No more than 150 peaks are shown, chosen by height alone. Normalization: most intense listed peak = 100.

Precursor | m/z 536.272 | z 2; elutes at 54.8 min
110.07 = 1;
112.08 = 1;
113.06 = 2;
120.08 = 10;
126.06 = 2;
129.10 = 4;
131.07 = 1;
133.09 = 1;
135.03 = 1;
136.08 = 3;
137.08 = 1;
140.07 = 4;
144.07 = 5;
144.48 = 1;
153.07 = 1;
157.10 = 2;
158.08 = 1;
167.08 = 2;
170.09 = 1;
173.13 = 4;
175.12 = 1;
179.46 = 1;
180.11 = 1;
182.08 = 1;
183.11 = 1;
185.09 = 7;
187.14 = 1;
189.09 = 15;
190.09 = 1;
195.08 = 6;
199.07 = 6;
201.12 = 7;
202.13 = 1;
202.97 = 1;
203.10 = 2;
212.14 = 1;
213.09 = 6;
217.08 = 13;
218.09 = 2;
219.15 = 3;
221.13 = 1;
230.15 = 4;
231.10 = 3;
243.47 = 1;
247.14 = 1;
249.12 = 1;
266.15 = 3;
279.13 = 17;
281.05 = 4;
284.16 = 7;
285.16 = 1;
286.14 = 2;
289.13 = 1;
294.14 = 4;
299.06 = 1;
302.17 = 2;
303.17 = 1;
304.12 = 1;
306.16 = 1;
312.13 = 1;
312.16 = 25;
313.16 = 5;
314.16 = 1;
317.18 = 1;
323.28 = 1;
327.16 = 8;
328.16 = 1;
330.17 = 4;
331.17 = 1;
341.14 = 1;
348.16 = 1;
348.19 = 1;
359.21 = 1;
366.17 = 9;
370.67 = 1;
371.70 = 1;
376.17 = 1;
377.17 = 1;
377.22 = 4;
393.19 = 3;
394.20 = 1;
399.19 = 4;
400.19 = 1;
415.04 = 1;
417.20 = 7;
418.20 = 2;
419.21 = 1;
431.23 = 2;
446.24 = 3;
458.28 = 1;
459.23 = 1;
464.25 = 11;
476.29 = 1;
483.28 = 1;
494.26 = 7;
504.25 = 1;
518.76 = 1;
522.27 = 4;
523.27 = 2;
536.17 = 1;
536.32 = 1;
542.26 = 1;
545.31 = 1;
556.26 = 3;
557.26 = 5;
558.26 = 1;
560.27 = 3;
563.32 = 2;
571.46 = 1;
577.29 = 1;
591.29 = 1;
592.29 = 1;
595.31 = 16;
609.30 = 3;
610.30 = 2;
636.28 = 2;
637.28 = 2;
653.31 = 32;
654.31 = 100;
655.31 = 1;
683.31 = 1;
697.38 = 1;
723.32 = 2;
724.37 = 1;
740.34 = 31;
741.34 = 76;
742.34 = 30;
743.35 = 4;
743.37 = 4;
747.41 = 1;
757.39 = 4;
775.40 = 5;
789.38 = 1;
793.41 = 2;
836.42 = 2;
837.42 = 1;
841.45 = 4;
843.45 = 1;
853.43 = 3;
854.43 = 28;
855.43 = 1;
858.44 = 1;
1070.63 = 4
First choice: ETVFTKSPY
ID confidence: confident, 99%
Mods: none; Elemental formula: C50H74N10O16; Matched intensity: 19%; Bonds covered: 7 of 8; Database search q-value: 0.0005; Protein's organism: Homo sapiens
Fragment assignments: 182.08 -> y1 +Y, 279.13 -> y2 +P, 366.17 -> y3 +S, 494.26 -> y4 +K, 595.31 -> y5 +T, 371.70 -> y6²⁺ +F, 841.45 -> y7 +V, 231.10 -> b2 +ET, 330.17 -> b3 +V, 793.41 -> b7, 348.16 -> y3-H2O, 577.29 -> y5-H2O, 724.37 -> y6-H2O, 213.09 -> b2-H2O, 312.16 -> b3-H2O, 459.23 -> b4-H2O, 560.27 -> b5-H2O, 775.40 -> b7-H2O, 203.10 -> a2, 302.17 -> a3, 120.08 -> immonium F, 136.08 -> immonium Y, 137.08 -> immonium Y+i, 303.17 -> a3+i, 313.16 -> b3-H2O+i, 314.16 -> b3-H2O+2i, 331.17 -> b3+i
Probable second peptide in the scan: DTISPYSRM, 2+, precursor 535.25. Ions: 217.08 -> b2, 306.16 -> y2, 393.19 -> y3, 417.20 -> b4, 556.26 -> y4, 653.31 -> y5, 740.34 -> y6, 853.43 -> y7

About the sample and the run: Sample organism: Homo sapiens. Sample conditions: material: primary tumor tissue (colon); clinical group: colorectal adenocarcinoma; extract: HLA class I peptides (W6/32 immunoprecipitation). Digestion protocol: none (no protease). Tandem mass spectra were obtained on Orbitrap Ascend.